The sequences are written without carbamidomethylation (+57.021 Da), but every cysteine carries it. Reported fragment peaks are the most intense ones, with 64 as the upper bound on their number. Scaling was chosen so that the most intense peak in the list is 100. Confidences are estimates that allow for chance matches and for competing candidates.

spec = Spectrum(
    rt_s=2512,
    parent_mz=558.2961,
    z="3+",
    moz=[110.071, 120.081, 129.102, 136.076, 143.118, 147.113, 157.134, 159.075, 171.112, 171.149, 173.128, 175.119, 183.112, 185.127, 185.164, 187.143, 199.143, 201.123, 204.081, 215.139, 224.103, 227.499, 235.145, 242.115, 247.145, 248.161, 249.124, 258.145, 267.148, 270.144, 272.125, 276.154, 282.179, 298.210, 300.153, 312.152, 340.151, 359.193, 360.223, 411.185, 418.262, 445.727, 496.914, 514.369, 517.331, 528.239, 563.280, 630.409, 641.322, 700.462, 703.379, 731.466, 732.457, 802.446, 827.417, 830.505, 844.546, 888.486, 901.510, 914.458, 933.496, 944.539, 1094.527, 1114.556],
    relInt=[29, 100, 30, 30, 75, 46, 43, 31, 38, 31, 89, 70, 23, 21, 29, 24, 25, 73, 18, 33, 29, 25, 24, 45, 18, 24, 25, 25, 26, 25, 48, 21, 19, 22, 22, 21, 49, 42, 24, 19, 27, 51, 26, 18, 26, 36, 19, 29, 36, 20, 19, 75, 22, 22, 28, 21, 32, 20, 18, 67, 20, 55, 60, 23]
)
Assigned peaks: {"147.113": "y_1 +K", "276.154": "y_2 +E", "528.239": "y_4 +HD", "641.322": "y_5 +L", "827.417": "y_7 +SV", "914.458": "y_8 +S", "1114.556": "y_10 +SL", "159.075": "b_2 +GT", "359.193": "b_4 +TV", "933.496": "b_10", "129.102": "y_1-H2O", "258.145": "y_2-H2O", "242.115": "b_3-H2O", "110.071": "Imm-H"}
Leading candidate: GTTVVTSLSSVLHDEK
Conf.: almost certain, 99%
Mods: none | Molecular formula: C71H121N19O27 | Precursor mass error: -0.9 ppm | Explained intensity: 22% | Cleavages seen: 10 of 15 | Observed mass: 1671.866 Da | Order not shown by the fragments: G1-T2, T3-V4, V5-T6, S7-L8, H13-D14
Probably mixed in: GDVLTIVAVTK/2 at m/z 558.34, with y_2 248.161, b_3 272.125, y_4 418.262, y_5 517.331, y_7 731.466, y_8 844.546

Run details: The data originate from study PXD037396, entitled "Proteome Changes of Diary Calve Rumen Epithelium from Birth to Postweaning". Organism(s): Bos taurus. Conditions of this sample: strain: Holstein; material: rumen epithelium. For digestion, trypsin was used. Mass spectrometer: Q Exactive HF. Fragmentation method: HCD.